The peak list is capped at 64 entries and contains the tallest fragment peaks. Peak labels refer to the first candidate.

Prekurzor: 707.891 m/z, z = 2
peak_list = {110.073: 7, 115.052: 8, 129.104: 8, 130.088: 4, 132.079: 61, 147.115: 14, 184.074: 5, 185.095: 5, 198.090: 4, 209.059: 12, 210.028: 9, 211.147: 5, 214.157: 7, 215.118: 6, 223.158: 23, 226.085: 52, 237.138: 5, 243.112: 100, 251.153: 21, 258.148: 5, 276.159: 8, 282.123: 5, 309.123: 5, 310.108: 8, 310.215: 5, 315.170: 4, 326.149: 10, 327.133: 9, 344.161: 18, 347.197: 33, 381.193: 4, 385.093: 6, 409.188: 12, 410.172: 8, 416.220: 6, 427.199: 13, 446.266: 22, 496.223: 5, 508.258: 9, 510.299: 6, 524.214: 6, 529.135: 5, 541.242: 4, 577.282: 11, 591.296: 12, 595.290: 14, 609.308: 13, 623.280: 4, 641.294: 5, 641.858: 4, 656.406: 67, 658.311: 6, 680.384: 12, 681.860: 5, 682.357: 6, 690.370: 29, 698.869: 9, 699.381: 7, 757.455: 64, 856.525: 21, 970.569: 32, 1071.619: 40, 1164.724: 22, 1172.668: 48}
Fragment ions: 129.104 is y1-H2O+; 130.088 is y1-NH3+; 147.115 is y1+; 211.147 is internal PI; 215.118 is a2+; 226.085 is b2-NH3+; 243.112 is b2+; 258.148 is y2-H2O+; 276.159 is y2+; 310.215 is internal PIV; 315.170 is internal TNV; 326.149 is b3-H2O+; 327.133 is b3-NH3+; 344.161 is b3+; 347.197 is y3+; 416.220 is internal TTNV; 427.199 is b4-H2O+; 446.266 is y4+; 510.299 is internal PIVAE; 541.242 is b5-H2O+; 641.294 is b6-NH3+; 641.858 is y12-H2O++; 656.406 is y6+; 699.381 is p-NH3++; 757.455 is y7+; 856.525 is y8+; 970.569 is y9+; 1071.619 is y10+; 1172.668 is y11+
Interpretation: NQTTNVTPIVAEK
Confidence: firm
Not ruled out: nothing close
Chemical formula: C60H103N17O22
Theoretical neutral mass: 1413.7464 Da
Explained intensity: 62%
Bond coverage: 10 of 12
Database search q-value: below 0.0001
Taxon: Leuconostoc gelidum

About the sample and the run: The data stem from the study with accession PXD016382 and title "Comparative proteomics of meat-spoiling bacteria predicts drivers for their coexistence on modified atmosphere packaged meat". Recorded for this sample: material: bacterial cells; medium: meat simulation medium; time: exponential growth phase. The sample was digested using trypsin. Fragmentation: HCD; instrument: Q Exactive HF-X.